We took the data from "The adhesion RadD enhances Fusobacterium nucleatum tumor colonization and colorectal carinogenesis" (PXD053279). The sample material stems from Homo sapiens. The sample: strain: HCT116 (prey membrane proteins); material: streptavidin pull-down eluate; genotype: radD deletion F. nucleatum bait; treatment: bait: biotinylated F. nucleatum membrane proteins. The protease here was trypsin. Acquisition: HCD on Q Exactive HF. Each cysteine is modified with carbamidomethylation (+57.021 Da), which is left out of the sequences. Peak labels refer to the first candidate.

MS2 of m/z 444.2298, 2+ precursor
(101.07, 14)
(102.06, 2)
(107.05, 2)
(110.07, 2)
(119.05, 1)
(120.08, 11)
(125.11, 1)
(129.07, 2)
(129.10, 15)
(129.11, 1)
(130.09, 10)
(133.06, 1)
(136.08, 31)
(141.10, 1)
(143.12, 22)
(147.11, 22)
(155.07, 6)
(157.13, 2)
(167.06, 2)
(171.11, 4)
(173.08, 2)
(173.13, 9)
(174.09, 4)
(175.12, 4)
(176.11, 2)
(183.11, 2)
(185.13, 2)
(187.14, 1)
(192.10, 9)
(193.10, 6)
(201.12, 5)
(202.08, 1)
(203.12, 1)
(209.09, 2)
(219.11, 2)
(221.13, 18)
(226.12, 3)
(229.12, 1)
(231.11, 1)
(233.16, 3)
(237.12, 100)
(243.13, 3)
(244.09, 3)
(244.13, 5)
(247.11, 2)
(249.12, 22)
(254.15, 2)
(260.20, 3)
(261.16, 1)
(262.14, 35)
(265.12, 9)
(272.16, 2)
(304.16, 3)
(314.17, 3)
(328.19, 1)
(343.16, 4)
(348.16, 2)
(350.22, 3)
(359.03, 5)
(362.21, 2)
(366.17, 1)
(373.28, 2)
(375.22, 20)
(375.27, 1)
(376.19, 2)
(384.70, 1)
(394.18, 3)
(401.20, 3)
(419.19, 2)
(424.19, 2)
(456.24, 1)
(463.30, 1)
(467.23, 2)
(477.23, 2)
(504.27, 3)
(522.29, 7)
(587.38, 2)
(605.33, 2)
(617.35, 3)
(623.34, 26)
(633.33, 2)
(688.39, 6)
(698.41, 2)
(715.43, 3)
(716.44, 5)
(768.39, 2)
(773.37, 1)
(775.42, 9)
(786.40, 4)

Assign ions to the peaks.
y1 +K at 147.11, y2 +D at 262.14, y3 +I at 375.22, y4 +F at 522.29, y5 +T at 623.34, y6 +Y at 786.40, b2 +TY at 265.12, y1-H2O at 129.10, y1-NH3 at 130.09, y2-H2O at 244.13, y5-H2O at 605.33, y6-H2O at 768.39, y6-H2O^2+ at 384.70, b2-H2O at 247.11, b3-H2O at 348.16, a2 at 237.12, int(ID-CO) at 201.12, int(TF-CO) at 221.13, int(ID) at 229.12, int(TF-H2O) at 231.11, int(FI-CO) at 233.16, int(TF) at 249.12, int(FI) at 261.16, int(TFI) at 362.21, int(FID) at 376.19, int(TFID) at 477.23, immonium F at 120.08, immonium Y at 136.08

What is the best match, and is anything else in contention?
TYTFIDK [very high]